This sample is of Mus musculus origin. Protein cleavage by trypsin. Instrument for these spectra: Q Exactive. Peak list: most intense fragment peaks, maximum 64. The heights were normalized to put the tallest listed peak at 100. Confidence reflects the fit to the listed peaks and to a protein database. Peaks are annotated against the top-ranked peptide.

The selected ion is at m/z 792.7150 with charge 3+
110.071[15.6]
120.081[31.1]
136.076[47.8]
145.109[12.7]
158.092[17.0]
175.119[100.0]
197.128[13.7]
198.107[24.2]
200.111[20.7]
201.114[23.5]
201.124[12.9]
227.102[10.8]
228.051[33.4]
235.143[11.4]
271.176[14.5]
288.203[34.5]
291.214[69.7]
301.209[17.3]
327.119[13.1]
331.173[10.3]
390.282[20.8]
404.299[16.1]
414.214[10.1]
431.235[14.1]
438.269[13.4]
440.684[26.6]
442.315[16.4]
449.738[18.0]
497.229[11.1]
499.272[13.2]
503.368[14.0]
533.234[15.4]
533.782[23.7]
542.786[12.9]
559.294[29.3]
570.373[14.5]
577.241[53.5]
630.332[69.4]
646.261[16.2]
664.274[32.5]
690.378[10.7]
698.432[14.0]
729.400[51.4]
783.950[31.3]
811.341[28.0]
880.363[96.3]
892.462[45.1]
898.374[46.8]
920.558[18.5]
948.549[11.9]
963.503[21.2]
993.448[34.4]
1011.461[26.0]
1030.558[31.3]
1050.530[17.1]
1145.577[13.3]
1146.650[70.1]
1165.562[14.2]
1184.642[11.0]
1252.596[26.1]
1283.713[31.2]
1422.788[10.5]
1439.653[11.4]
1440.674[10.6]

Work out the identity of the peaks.
y1 175.119, b7-H2O 880.363, y6 630.332, b4 577.241, y7 729.400, imm Y 136.076, b7 898.374, y8 892.462, b8-H2O 993.448, b5 664.274, imm F 120.081, y5 559.294, b6 811.341, y12 1252.596, b8 1011.461, y9 963.503, y10 1050.530, y1-NH3 158.092, b5-H2O 646.261, y11 1165.562, y4 431.235, internal-SL 201.124, intact tag 145.109, b2 331.173, y4-NH3 414.214

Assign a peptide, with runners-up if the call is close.
(itraq4)-GEMDSFSLISDSAYVAQNAAR
ID confidence: 0.99

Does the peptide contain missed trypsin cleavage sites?
No missed cleavages.

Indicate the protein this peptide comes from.
Activating signal cointegrator 1 complex subunit 3 (Ascc3, E9PZJ8), residues 1069 to 1089.

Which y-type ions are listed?
y1, y4, y5, y6, y7, y8, y9, y10, y11 and y12.

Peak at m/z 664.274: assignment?
The annotation at m/z 664.274 is b5, which stands for the first 5 residues (GEMDS), charge 1+.